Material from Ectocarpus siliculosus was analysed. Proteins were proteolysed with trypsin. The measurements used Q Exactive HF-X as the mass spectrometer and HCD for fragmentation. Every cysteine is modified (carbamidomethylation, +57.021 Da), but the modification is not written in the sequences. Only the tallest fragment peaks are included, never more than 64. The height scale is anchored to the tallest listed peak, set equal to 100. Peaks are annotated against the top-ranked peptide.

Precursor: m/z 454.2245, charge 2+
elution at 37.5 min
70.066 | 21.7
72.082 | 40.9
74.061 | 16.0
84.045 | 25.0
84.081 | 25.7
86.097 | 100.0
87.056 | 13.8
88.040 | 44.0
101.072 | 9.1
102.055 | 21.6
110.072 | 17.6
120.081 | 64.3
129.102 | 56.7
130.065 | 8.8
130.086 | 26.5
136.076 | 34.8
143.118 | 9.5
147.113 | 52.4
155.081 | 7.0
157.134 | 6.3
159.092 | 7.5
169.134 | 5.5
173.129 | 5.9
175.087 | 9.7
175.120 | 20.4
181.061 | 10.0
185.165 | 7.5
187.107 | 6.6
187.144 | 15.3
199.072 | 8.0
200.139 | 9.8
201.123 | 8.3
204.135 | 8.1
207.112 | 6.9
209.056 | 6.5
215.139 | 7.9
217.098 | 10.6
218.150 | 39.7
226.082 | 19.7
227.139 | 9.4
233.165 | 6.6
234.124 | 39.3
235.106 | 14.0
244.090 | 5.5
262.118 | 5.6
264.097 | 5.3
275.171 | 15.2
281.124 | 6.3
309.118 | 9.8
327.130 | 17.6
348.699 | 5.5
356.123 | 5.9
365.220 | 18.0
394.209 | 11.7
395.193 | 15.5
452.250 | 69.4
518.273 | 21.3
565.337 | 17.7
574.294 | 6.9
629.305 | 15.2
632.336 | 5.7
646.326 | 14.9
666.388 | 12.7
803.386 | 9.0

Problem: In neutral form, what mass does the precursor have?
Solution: The calculation (m/z − 1.00728) × 2 returns 906.434 Da.

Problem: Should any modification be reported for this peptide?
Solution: The answer is no.

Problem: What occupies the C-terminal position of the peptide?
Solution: It is lysine (K).

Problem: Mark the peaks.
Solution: {"y1": 147.11, "y2": 218.15, "y3": 275.17, "y5": 518.27, "y6": 646.33, "b2": 262.12, "y1-H2O": 129.10, "y1-NH3": 130.09, "y2-H2O": 200.14, "y2-NH3": 201.12, "y6-NH3": 629.31, "a1": 87.06, "a2": 234.12, "immonium Q-NH3": 84.05, "immonium K-NH3": 84.08, "immonium Q": 101.07, "immonium F": 120.08, "immonium W": 159.09}

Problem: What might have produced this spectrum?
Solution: NFQGWGAK - firm

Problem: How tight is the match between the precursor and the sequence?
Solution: That is an error of -0.4 ppm, since the calculated m/z is 454.2247.

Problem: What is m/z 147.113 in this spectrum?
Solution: For m/z 147.113, the assignment is y1: the last residue (K), charge 1+.